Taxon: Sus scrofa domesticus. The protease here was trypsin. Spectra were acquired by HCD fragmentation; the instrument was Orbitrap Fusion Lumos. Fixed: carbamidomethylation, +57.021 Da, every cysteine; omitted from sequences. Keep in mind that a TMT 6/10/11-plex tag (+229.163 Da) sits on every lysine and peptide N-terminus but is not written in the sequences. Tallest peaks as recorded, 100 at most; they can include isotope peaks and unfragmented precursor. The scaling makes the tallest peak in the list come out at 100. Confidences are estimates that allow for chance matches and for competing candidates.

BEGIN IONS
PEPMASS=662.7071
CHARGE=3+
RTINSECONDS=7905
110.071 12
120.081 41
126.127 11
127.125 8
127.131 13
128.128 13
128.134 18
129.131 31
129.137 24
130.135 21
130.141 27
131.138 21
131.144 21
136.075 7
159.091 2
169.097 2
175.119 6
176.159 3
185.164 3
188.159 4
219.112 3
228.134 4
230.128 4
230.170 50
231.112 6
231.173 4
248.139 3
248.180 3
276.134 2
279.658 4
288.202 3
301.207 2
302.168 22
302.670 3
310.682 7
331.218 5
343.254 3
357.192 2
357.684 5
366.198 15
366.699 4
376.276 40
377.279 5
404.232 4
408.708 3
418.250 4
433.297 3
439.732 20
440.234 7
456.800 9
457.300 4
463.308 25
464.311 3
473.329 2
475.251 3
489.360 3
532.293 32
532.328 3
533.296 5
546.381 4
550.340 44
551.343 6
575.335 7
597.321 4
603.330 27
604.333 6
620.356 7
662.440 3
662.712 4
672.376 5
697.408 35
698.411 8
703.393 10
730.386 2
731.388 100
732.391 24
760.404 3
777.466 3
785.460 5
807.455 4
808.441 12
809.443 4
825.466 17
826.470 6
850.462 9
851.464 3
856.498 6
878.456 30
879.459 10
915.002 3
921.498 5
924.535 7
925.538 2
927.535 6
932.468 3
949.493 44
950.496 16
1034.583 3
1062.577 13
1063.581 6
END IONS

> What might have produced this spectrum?
TSNAQFALVQFSSK
Confidence in the match: 0.99

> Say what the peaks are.
imm. F 120.081
reporter ion 126.127
reporter ion 127.125
reporter ion 127.131
reporter ion 128.128
reporter ion 128.134
reporter ion 129.131
reporter ion 129.137
reporter ion 130.135
reporter ion 130.141
reporter ion 131.138
reporter ion 131.144
FA internal 219.112
VQ internal 228.134
intact tag 230.170
intact tag isotope 231.173
QF-CO internal 248.139
QF internal 276.134
b1 331.218
y1 376.276
y1 isotope 377.279
y5-H2O(2+) 404.232
b2 418.250
y2 463.308
y2 isotope 464.311
b3 532.293
y3-H2O 532.328
b3 isotope 533.296
y3 550.340
y3 isotope 551.343
a4 575.335
b4 603.330
b4 isotope 604.333
y4 697.408
y4 isotope 698.411
a5 703.393
b5 731.388
b5 isotope 732.391
y5-H2O 807.455
y5-NH3 808.441
y5-NH3 isotope 809.443
y5 825.466
y5 isotope 826.470
a6 850.462
a6 isotope 851.464
b6 878.456
b6 isotope 879.459
a7 921.498
y6 924.535
y6 isotope 925.538
b7-NH3 932.468
b7 949.493
b7 isotope 950.496
a8 1034.583
b8 1062.577
b8 isotope 1063.581

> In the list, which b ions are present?
b1, b2, b3, b4, b5, b6, b7 and b8.